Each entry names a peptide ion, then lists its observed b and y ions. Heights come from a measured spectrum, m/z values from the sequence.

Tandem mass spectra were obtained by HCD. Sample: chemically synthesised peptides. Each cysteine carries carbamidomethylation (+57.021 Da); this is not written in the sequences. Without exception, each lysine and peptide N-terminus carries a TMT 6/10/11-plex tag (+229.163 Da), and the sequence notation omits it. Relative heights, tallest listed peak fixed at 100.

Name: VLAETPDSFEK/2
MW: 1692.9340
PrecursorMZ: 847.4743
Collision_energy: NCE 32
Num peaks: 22
329.239 96 b1
376.276 49 y1
442.323 63 b2
476.253 3 y6(2+)
505.318 22 y2
513.360 46 b3
526.777 1 y7(2+)
642.402 76 b4
652.387 11 y3
739.419 78 y4
743.450 66 b5
840.503 1 b6
854.446 8 y5
951.498 100 y6
955.530 38 b7
1042.562 7 b8
1052.546 39 y7
1181.589 27 y8
1189.630 4 b9
1252.626 39 y9
1318.673 13 b10
1365.710 48 y10

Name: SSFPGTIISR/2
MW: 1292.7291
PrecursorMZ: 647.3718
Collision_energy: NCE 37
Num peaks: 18
175.119 65 y1
262.151 12 y2
317.202 26 b1
375.235 10 y3
404.234 45 b2
488.319 7 y4
551.303 86 b3
589.367 3 y5
646.388 11 y6
648.355 4 b4
705.377 30 b5
743.441 87 y7
806.425 100 b6
890.509 24 y8
919.509 60 b7
977.541 38 y9
1032.593 20 b8
1119.625 28 b9

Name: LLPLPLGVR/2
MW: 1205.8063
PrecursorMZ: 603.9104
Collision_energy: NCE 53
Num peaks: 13
175.119 62 y1
271.176 5 y5(2+)
274.187 5 y2
331.209 9 y3
343.254 100 b1
444.293 3 y4
456.338 72 b2
541.346 13 y5
553.391 8 b3
654.430 2 y6
666.475 15 b4
751.482 9 y7
864.567 2 y8

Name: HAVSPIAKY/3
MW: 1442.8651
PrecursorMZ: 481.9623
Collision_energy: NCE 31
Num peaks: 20
182.081 2 y1
184.118 2 b1(2+)
219.637 4 b2(2+)
269.171 4 b3(2+)
312.687 14 b4(2+)
361.213 19 b5(2+)
367.229 17 b1
410.760 9 y5(2+)
417.755 3 b6(2+)
438.266 34 b2
454.276 2 y6(2+)
537.335 31 b3
539.339 37 y2
610.376 100 y3
624.367 51 b4
631.903 2 b8(2+)
723.460 24 y4
820.513 21 y5
834.503 2 b6
907.545 5 y6

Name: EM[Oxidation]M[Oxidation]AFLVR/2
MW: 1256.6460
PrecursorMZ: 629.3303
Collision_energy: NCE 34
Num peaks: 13
175.119 100 y1
274.187 5 y2
359.213 29 b1
387.271 5 y3
506.248 5 b2
534.340 5 y4
605.377 16 y5
653.284 3 b3
724.321 10 b4
752.412 3 y6
871.389 8 b5
984.473 7 b6
1083.542 3 b7

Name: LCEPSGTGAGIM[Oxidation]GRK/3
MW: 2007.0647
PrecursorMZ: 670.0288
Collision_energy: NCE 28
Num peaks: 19
295.203 15 y3(2+)
343.254 59 b1
376.276 30 y1
503.285 41 b2
589.398 7 y3
632.328 100 b3
688.880 44 y12(2+)
729.380 4 b4
753.401 7 y13(2+)
816.412 15 b5
833.416 22 y14(2+)
873.434 26 b6
974.481 11 b7
1031.503 19 b8
1102.540 15 b9
1159.562 41 b10
1272.646 7 b11
1376.752 4 y12
1632.804 11 b14

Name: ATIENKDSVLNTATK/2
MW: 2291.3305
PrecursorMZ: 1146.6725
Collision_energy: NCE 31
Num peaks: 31
301.207 16 b1
376.276 87 y1
402.255 13 b2
477.323 35 y2
515.339 21 b3
548.361 26 y3
615.858 9 b7(2+)
644.382 30 b4
649.408 19 y4
758.425 10 b5
763.451 30 y5
767.964 9 y10(2+)
822.472 7 b11(2+)
824.985 33 y11(2+)
872.996 9 b12(2+)
876.535 28 y6
889.507 11 y12(2+)
908.514 12 b13(2+)
959.038 12 b14(2+)
975.604 11 y7
996.573 27 y14(2+)
1062.636 87 y8
1115.682 31 b6
1177.663 23 y9
1230.709 100 b7
1317.741 14 b8
1416.810 18 b9
1529.894 12 b10
1643.937 12 b11
1648.963 7 y11
1816.022 8 b13

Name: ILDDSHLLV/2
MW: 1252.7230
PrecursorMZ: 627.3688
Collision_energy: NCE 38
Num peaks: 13
231.170 5 y2
343.254 7 b1
344.254 1 y3
455.745 92 b6(2+)
456.245 47 y8(2+)
456.338 4 b2
512.287 15 b7(2+)
568.829 2 b8(2+)
571.365 12 b3
686.392 40 b4
773.424 100 b5
910.483 10 b6
911.483 5 y8

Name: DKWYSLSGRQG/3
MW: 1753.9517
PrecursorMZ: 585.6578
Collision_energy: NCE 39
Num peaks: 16
204.098 21 y2
345.197 100 b1
351.731 42 b2(2+)
417.220 18 y4
444.771 58 b3(2+)
504.252 30 y5
526.302 61 b4(2+)
569.818 94 b5(2+)
617.337 42 y6
626.361 55 b6(2+)
669.877 42 b7(2+)
698.387 52 b8(2+)
704.369 76 y7
705.888 91 y10(2+)
867.432 48 y8
1053.511 27 y9

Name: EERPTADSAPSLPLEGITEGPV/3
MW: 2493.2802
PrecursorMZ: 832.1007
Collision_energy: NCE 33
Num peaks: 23
215.139 62 y2
272.160 33 y3
401.203 3 y4
502.251 7 y5
514.764 12 b7(2+)
558.280 4 b8(2+)
593.799 19 b9(2+)
642.325 4 b10(2+)
685.841 33 b11(2+)
742.383 100 b12(2+)
790.910 10 b13(2+)
847.452 17 b14(2+)
911.973 32 b15(2+)
940.484 49 b16(2+)
997.026 17 b17(2+)
1011.536 4 y10
1028.521 6 b7
1047.549 6 b18(2+)
1112.071 8 b19(2+)
1140.581 9 b20(2+)
1186.590 8 b9
1370.675 4 b11
1483.759 11 b12

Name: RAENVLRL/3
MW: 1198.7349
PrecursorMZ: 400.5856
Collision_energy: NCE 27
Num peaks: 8
132.102 33 y1
193.639 17 b1(2+)
288.203 50 y2
293.679 83 b3(2+)
350.701 50 b4(2+)
456.777 100 b6(2+)
500.355 67 y4
614.398 67 y5

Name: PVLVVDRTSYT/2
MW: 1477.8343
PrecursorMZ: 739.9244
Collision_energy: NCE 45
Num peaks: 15
120.066 2 y1
283.129 8 y2
327.223 7 b1
426.291 82 b2
504.824 4 b7(2+)
539.375 100 b3
627.310 36 y5
638.444 65 b4
737.512 13 b5
742.337 2 y6
841.405 4 y7
852.539 17 b6
940.473 5 y8
1053.557 5 y9
1152.626 2 y10